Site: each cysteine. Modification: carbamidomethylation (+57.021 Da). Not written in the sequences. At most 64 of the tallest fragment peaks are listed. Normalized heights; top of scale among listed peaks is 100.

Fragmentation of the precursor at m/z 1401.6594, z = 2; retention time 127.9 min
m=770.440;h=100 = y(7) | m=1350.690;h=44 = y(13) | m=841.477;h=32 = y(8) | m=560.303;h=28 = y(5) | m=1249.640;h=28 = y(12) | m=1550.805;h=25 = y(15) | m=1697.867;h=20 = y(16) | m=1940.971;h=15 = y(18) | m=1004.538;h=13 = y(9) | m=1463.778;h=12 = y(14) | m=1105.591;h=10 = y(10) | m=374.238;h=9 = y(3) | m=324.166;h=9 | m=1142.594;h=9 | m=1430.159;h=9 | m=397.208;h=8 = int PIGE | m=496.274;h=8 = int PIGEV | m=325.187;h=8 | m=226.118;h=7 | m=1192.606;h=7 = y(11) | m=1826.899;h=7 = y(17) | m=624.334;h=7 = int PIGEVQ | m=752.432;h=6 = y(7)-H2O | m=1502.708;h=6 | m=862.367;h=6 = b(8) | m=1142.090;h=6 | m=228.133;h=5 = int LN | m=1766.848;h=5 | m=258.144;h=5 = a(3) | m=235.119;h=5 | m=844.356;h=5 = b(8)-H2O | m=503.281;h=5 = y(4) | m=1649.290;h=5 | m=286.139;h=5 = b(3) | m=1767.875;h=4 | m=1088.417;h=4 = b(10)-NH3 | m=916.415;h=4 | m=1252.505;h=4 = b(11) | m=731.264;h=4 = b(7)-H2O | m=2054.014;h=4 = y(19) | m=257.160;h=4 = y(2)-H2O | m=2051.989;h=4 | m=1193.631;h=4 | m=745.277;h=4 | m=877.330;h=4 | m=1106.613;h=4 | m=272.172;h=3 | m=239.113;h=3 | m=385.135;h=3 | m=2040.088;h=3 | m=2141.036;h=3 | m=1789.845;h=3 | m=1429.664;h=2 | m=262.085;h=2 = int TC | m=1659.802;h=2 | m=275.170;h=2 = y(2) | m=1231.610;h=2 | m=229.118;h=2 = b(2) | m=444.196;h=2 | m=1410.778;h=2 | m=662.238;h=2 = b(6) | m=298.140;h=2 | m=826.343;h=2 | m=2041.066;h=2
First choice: VEGDTCSLNEFSITGSTYAPIGEVQK - 99%
Modifications: only the fixed ones
Elemental formula: C120H188N30O45S
Monoisotopic mass: 2801.3066 Da
Precursor error: -0.8 ppm
Matched intensity: 77%
Protein match: Sarcoplasmic/endoplasmic reticulum calcium ATPase 2 (Atp2a2, O55143)
Neutral mass: 2801.304 Da

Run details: Species of origin: Mus musculus. The proteins underwent trypsin digestion. For these measurements the instrument was Q Exactive Plus and fragmentation was done by HCD.